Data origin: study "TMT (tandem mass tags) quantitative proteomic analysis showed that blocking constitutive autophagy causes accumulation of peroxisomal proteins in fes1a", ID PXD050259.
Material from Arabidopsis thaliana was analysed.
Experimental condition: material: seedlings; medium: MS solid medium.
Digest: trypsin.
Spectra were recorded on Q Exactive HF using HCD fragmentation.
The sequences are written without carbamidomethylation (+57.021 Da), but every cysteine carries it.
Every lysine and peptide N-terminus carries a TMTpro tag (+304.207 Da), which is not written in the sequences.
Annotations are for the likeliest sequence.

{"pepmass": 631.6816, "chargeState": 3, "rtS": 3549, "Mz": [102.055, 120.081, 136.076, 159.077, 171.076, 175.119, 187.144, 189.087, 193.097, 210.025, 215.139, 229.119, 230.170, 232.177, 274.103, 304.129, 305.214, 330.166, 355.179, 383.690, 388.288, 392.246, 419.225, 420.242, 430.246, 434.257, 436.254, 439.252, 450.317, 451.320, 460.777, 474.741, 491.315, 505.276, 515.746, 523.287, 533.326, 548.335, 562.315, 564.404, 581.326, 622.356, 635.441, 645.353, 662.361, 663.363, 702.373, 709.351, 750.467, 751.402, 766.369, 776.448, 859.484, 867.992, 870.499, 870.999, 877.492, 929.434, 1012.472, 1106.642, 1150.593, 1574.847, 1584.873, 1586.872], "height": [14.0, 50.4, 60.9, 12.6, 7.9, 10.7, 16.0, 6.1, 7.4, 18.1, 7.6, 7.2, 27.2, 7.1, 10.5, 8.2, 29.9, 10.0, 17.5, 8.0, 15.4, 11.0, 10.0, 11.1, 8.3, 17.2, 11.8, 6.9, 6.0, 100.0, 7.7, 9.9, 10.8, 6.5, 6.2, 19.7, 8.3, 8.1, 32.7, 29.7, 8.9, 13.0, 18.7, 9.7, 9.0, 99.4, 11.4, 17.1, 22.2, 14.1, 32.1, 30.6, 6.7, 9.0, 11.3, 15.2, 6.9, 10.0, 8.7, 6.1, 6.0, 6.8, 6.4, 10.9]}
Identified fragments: y1 = 451.320, imm. Y = 136.076, b2 = 562.315, b4 = 766.369, intact tag = 305.214, y2 = 564.404, y4 = 750.467, y3 = 635.441, b1 = 434.257, b3 = 709.351, imm. E = 102.055, b4-CH4SO = 702.373, b5 = 929.434, internal TID = 330.166, b3-CH4SO = 645.353, b6-H2O = 1012.472
Assignment: EQM[+15.9949]GYTIDALK, confident
Formula: C71[13C]14H139N15[15N]4O26S
Calculated mass: 1892.0210 Da
Mass error: +1.0 ppm
Share of listed intensity explained: 40%
Bonds covered: 9 of 10
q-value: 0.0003
Order not fixed by the main ion series: T6-I7